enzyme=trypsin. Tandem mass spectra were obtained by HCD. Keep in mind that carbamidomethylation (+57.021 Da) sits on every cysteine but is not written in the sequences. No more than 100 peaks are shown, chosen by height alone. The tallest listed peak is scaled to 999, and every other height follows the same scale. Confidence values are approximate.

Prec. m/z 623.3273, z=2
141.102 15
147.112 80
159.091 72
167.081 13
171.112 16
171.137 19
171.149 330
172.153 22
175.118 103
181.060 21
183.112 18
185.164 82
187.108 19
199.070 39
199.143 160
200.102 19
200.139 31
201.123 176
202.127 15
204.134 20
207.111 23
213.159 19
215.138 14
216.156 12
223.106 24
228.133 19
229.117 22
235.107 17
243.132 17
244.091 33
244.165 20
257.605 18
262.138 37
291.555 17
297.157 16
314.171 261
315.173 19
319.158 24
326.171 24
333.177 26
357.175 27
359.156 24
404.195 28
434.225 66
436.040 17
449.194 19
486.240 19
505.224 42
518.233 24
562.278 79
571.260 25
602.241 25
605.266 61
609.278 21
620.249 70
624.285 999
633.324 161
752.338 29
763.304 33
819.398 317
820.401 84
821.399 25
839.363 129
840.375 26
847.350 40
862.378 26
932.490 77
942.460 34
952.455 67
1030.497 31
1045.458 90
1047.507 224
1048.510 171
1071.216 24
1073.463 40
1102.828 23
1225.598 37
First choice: VVDIWAQTADK - very high
Modifications: none
Molecular formula: C56H88N14O18
Precursor error: -0.0 ppm
Protein: DNA-directed RNA polymerase subunit beta' (rpoC, Q6MJ10)
Residues: 669-679
Order taken from the database: none
Ions assigned:
y1 147.112
y2 262.138
y3 333.177
y4 434.225
y5 562.278
y6 633.324
y7 819.398
y8 932.490
y9 1047.507
b2 199.143
b3 314.171
y9-NH3 1030.497
a2 171.149
AQ internal 200.102
DI-CO internal 201.123
DI internal 229.117
imm W 159.091
a2 iso1 172.153
DI-CO internal iso1 202.127
b3 iso1 315.173
y7 iso1 820.401
y7 iso2 821.399
y9 iso1 1048.510
Probably co-isolated: VLNELGYTNVEEADDGK, 3+, precursor 622.63. Ions: y2 204.134, b2 213.159, y3 319.158, y5 505.224, y7 763.304, y8 862.378